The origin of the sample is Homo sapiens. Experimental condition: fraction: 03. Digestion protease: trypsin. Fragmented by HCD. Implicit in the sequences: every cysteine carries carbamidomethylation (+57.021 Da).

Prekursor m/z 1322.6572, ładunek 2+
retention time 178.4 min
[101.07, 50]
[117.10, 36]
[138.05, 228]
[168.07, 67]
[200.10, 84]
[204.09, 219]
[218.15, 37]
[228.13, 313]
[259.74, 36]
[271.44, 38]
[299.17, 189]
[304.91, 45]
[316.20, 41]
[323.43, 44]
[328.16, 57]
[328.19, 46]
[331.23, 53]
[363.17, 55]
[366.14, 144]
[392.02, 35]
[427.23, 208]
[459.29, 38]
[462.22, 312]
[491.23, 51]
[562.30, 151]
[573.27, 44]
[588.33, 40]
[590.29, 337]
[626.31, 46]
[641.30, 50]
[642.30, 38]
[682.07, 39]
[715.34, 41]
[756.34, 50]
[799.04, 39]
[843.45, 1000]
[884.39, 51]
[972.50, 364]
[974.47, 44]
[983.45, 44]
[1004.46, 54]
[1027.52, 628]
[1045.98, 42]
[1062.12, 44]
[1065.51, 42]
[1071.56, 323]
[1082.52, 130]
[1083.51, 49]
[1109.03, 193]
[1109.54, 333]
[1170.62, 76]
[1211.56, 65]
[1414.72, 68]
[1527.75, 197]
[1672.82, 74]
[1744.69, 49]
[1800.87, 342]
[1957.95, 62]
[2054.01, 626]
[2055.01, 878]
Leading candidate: VQAQYPGVCINNEVVEPSAEQIAK via the M+1 peak
Match confidence: 0.90
Molecular formula: C114H183N31O39S | Calculated mass: 2642.3010 Da | Explained intensity: 70% | From protein: Histamine N-methyltransferase (HNMT, P50135) | Order not shown by the fragments: V1-Q2, P6-V8, C9-I10, N11-E13, P17-A19, A23-K24
Peak labels: 101.07 -> immonium Q, 200.10 -> internal QA, 218.15 -> y2, 228.13 -> b2, 299.17 -> b3, 328.16 -> internal QAQ, 331.23 -> y3, 363.17 -> internal AQY, 427.23 -> b4, 459.29 -> y4, 562.30 -> a5, 573.27 -> b5-NH3, 588.33 -> y5, 590.29 -> b5, 626.31 -> internal PSAEQI, 641.30 -> internal PGVCIN, 843.45 -> b8, 972.50 -> y9, 1027.52 -> y19++, 1071.56 -> y10, 1109.03 -> y20++, 1170.62 -> y11, 1527.75 -> y14, 1800.87 -> b16, 2054.01 -> y19, 2055.01 -> y19 M+1